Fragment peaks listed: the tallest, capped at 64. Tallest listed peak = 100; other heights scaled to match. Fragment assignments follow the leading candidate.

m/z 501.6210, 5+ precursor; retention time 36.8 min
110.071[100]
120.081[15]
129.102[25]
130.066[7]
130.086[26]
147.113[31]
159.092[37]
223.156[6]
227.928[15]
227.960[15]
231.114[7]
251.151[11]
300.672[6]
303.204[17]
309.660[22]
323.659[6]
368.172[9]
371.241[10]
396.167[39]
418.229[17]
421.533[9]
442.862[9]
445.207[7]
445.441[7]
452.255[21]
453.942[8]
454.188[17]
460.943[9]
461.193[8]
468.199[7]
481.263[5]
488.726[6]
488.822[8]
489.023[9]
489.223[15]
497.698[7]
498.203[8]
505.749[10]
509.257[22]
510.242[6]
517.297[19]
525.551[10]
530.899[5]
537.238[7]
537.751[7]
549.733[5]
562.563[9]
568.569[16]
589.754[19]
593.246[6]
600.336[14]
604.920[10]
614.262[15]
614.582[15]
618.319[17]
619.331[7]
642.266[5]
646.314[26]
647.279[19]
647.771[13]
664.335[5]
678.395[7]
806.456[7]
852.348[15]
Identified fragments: {"y1 +K": 147.11, "y3 +GV": 303.20, "y4 +D": 418.23, "y5 +V": 517.30, "y6 +M(ox)": 664.34, "y10++": 537.75, "y12+++ +DH": 442.86, "b3 +(pyro)-QFH": 396.17, "b4 +L": 509.26, "b5 +H": 646.31, "b5++": 323.66, "b7++ +WG": 445.21, "b8++ +S": 488.73, "b10++ +SD": 589.75, "b11++ +D": 647.28, "b14+++ +HGS": 525.55, "b15++ +E": 852.35, "b15+++": 568.57, "b16+++ +H": 614.26, "y1-H2O": 129.10, "y1-NH3": 130.09, "y6-CH4SO": 600.34, "y10-CH4SO++": 505.75, "a2": 231.11, "a3": 368.17, "a5": 618.32, "prec-CH4SO^5": 488.82, "int. HL-CO": 223.16, "int. HL": 251.15, "int. HWGS": 468.20, "imm H": 110.07, "imm F": 120.08, "imm W": 159.09, "prec-CH4SO^5 M+1": 489.02, "prec-CH4SO^5 M+2": 489.22}
Interpretation: (pyro)-QFHLHWGSSDDHGSEHM(ox)VDGVK, 99%
Calculated mass: 2503.0611 Da
Precursor mass error: +3.0 ppm
Share of listed intensity explained: 69%
Bonds covered: 15 of 21
Observed mass: 2503.069 Da
Residues the ladder does not order: Q1-H3, W6-G7, S9-D10, G13-S14, G20-V21

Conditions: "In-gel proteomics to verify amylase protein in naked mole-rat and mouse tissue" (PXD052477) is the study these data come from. Organisms in this study: Mus musculus and Heterocephalus glaber. Conditions of this sample: extract: in-gel tryptic digest. Digestion protease: trypsin. Instrument used: Orbitrap Exploris 480. Fragmentation used: HCD.